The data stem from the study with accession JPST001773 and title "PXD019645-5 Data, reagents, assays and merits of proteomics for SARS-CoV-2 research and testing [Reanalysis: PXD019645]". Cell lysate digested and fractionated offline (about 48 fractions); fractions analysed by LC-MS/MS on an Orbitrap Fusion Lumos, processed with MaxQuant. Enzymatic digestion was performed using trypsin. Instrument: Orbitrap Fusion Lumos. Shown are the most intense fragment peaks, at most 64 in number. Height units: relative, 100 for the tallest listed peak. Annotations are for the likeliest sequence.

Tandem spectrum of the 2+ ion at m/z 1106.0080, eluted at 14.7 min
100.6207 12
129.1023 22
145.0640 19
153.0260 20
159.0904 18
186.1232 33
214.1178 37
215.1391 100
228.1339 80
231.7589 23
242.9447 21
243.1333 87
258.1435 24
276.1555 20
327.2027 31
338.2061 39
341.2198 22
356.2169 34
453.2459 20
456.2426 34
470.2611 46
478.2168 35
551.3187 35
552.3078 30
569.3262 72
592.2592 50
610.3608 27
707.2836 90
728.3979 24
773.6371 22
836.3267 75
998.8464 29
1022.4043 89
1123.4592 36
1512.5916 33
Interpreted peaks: y2 (276.1555), y4 (478.2168), y5 (592.2592), y6 (707.2836), y7 (836.3267), y8 (1022.4043), y9 (1123.4592), b2 (243.1333), b3 (356.2169), b4 (470.2611), b5 (569.3262), y1-H2O (129.1023), y2-H2O (258.1435), y12-NH3 (1512.5916), b3-H2O (338.2061), b5-H2O (551.3187), b5-NH3 (552.3078), a2 (215.1391), internal-NV-CO (186.1232), internal-NV (214.1178), internal-LN (228.1339), internal-LNV (327.2027), internal-LLN (341.2198), internal-VIQD (456.2426), imm. W (159.0904)
First choice: ELLNVIQDYTWEDNSDEK
Match confidence: 0.99
Mods: none
Elemental formula: C96H143N23O37
Cleavages seen: 11 of 17
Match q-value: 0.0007
Neutral mass: 2210.001 Da
Residues whose order the peaks leave open: E1-L2, I6-Y9, S15-D16, E17-K18